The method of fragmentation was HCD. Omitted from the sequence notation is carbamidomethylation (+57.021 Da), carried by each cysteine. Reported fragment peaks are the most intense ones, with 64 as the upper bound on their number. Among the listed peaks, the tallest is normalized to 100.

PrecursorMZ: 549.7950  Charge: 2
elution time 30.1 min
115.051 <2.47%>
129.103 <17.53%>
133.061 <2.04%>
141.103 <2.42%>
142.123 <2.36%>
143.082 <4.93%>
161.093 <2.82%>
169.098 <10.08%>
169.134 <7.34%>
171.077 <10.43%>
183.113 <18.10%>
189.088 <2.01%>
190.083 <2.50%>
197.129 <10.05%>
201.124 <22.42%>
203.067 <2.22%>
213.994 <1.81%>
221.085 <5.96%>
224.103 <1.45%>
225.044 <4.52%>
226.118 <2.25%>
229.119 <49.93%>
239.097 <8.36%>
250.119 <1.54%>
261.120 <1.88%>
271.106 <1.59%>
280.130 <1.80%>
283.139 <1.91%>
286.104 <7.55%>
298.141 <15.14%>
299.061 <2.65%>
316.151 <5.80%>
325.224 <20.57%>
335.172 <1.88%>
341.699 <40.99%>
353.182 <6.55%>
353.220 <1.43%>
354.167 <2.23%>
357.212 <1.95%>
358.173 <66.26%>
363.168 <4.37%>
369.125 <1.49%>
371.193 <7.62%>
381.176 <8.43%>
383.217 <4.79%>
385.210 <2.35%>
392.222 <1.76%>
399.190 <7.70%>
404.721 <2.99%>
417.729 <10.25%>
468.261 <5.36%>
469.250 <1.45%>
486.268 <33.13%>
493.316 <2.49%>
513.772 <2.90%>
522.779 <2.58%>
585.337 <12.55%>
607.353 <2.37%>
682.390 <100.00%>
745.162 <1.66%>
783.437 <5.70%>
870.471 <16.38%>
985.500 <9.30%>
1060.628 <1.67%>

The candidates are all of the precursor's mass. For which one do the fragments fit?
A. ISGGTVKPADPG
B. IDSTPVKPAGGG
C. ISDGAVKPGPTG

IDSTPVKPAGGG, labeled B. Per candidate, the matched b and y ions number 2 for A, 14 for B and 5 for C.

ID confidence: very high, 99%
Identified fragments: 133.061: y_2; 190.083: y_3; 261.120: y_4; 358.173: y_5; 486.268: y_6; 585.337: y_7; 682.390: y_8; 341.699: y_8^2; 783.437: y_9; 392.222: y_9^2; 870.471: y_10; 985.500: y_11; 229.119: b_2; 316.151: b_3; 115.051: y_2-18; 383.217: y_9-18^2; 298.141: b_3-18; 399.190: b_4-18; 201.124: a_2; 141.103: PA-28 internal; 161.093: ST-28 internal; 169.098: PA internal; 169.134: PV-28 internal; 171.077: ST-18 internal; 189.088: ST internal; 197.129: PV internal; 203.067: DS internal; 226.118: PAG internal; 283.139: PAGG internal; 325.224: PVK internal; 385.210: STPV internal; 493.316: PVKPA internal